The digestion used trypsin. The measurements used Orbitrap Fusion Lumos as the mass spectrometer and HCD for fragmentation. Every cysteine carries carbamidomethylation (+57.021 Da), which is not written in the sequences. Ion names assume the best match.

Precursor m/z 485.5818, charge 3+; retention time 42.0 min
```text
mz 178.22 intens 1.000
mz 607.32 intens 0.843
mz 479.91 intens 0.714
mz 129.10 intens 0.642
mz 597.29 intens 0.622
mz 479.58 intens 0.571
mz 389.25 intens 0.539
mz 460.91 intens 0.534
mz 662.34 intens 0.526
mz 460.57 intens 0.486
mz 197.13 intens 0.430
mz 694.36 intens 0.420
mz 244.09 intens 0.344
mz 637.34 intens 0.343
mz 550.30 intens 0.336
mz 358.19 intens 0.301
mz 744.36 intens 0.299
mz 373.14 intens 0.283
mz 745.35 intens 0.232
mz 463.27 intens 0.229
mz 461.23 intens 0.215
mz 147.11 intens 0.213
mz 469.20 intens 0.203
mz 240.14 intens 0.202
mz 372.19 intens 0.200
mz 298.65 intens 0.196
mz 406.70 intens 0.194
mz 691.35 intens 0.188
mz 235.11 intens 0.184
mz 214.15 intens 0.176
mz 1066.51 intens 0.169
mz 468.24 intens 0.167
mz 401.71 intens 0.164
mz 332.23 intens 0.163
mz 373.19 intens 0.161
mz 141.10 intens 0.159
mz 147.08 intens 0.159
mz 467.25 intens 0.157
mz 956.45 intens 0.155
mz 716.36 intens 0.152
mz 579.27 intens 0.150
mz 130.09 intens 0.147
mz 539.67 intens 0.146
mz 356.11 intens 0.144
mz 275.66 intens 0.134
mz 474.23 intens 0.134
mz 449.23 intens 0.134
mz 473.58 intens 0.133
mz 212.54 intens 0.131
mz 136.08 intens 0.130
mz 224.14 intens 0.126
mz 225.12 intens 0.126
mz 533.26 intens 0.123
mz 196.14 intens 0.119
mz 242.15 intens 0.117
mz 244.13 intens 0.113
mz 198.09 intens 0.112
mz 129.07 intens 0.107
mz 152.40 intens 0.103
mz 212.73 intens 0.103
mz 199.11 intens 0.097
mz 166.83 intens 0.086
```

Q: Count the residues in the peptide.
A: 11 amino acid residues.

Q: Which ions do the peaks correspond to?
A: 129.10 y1-H2O, 130.09 y1-NH3, 147.11 y1, 214.15 a2, 224.14 b2-H2O, 225.12 b2-NH3, 242.15 b2, 298.65 b5-H2O++, 372.19 b6-H2O++, 389.25 y2, 468.24 b8++, 479.58 prec-H2O+++, 479.91 prec-NH3+++, 597.29 b5-NH3, 607.32 y4, 694.36 y5, 744.36 b6-NH3, 956.45 y7, 1066.51 b9

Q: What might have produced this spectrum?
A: QLEKDFSSMK(gg)K (confidence 0.99)

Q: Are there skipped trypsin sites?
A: The enzyme failed to cut after K4, giving a count of 1.

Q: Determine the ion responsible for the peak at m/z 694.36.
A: m/z 694.36, ion y5, the last 5 residues (SSMKK), charge 1+.

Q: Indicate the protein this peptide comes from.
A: Large ribosomal subunit protein uL3 (RPL3, P39023), residues 145 to 155.